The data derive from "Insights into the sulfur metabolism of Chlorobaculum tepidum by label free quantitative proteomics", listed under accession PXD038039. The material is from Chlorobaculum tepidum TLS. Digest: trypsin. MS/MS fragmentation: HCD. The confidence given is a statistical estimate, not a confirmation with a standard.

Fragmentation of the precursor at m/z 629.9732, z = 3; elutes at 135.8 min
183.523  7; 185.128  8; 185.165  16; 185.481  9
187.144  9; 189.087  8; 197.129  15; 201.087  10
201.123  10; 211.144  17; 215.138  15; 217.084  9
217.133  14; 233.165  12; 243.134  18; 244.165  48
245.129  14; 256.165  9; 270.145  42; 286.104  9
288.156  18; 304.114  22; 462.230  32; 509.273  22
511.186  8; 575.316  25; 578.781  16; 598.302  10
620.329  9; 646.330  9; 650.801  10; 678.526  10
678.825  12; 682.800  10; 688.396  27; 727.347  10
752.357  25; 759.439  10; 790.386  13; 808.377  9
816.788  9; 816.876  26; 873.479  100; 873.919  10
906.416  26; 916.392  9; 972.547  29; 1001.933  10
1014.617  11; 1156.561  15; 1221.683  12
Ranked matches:
- AALEFEAHLMEHGFGTK (confidence 90%)
PTMs: none
Formula: C85H126N22O25S
Calculated mass: 1886.8985 Da
Bonds covered: 7 of 16
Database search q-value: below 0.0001
Protein match: DegT/DnrJ/EryC1/StrS family protein (CT1151, Q8KDA3)
Organism: Chlorobaculum tepidum
Residues whose order the peaks leave open: A1-L3, E6-A7, H8-L9, M10-E11, G13-K17
Ion assignments:
  256.165 b3
  288.156 y3-NH3
  509.273 y5
  578.781 y10++
  646.330 y6
  678.825 y12++
  752.357 y13++
  808.377 y14-NH3++
  816.876 y14++
  906.416 y8
  1156.561 y10
Probably co-isolated: SSLVNALLGTER, 2+, precursor 630.35. Ions: y4 462.230, y5 575.316, y6 688.396, y7 759.439, y8 873.479, y9 972.547